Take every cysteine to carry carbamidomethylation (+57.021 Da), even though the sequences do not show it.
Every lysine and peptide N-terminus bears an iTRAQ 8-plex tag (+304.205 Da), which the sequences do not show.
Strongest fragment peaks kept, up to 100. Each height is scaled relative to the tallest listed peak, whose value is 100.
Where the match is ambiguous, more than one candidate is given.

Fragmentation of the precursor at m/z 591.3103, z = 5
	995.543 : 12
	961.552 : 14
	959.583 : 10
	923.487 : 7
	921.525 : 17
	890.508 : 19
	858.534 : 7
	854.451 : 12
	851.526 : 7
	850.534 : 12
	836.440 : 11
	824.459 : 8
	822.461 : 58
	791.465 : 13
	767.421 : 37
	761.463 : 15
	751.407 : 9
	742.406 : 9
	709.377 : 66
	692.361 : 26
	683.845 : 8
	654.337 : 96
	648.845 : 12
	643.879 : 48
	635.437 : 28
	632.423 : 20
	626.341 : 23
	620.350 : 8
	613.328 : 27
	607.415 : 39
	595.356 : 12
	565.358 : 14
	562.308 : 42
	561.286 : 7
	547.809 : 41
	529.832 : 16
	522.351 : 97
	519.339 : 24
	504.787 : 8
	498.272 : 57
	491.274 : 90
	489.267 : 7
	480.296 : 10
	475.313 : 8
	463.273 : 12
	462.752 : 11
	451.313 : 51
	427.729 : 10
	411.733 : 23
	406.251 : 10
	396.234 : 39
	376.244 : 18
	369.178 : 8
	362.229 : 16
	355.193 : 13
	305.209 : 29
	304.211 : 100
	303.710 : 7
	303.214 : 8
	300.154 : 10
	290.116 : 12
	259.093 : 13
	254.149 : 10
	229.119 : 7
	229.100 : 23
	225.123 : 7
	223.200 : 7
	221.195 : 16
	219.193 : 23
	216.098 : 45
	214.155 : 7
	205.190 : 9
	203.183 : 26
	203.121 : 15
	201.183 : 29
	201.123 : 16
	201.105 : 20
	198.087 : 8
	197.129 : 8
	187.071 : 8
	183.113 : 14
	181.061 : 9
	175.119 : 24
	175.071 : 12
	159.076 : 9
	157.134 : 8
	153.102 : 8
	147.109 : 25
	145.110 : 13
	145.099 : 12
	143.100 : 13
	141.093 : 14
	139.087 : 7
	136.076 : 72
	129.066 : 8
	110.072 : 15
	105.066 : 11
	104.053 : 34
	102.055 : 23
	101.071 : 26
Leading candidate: GEYLSSSQLDALSAMVADSN[Deamidated]KR isolated at M+1 (confidence 90%)
Modified residues: deamidation on N20; Molecular formula: C111[13C]14H207N33[15N]2O44S; Calculated mass: 2950.5167 Da; Bond coverage: 13 of 21; Source protein: Phycocyanin beta subunit (cpcB1, B0JHB5); Stretches of unproven order: S6-L12, D18-N20
Assignments:
175.119  y1
607.415  y2
304.211  y2++
462.752  y5++
995.543  y6
498.272  y6++
547.809  y7++
613.328  y8++
648.845  y9++
692.361  y10++
362.229  b1
491.274  b2
654.337  b3
767.421  b4
854.451  b5
791.465  y4-H2O
396.234  y4-H2O++
489.267  y6-H2O++
683.845  y10-NH3++
836.440  b5-H2O
463.273  a2
626.341  a3
290.116  int SAM
300.154  int LDA
101.071  imm(Q)
102.055  imm(E)
104.053  imm(M)
136.076  imm(Y)
305.209  cleaved tag

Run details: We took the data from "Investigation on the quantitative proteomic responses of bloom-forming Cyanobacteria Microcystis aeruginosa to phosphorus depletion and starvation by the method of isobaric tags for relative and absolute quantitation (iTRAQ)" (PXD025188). The sample material stems from Microcystis aeruginosa. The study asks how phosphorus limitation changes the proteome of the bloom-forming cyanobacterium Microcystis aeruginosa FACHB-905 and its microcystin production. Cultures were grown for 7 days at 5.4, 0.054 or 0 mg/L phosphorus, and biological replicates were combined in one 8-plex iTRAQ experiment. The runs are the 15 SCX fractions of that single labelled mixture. Cells ground in liquid nitrogen, TCA/acetone precipitation, SDT lysis, FASP trypsin digestion, 8-plex iTRAQ labelling, pooled, SCX fractionation into 15 fractions, C18 nanoLC-MS/MS (60 min) on Q Exactive, positive mode, top-10 HCD. The sample: strain: FACHB-905; material: cells; medium: BG-11 with varied phosphorus; time: 7 days; mixed conditions: phosphorus 5.4 mg/L (2 replicates), 0.054 mg/L (3 replicates), 0 mg/L (3 replicates); fraction: SCX fraction 10. Digestion of the proteins employed trypsin. The mass spectrometer used was Q Exactive HF, with HCD as the fragmentation method.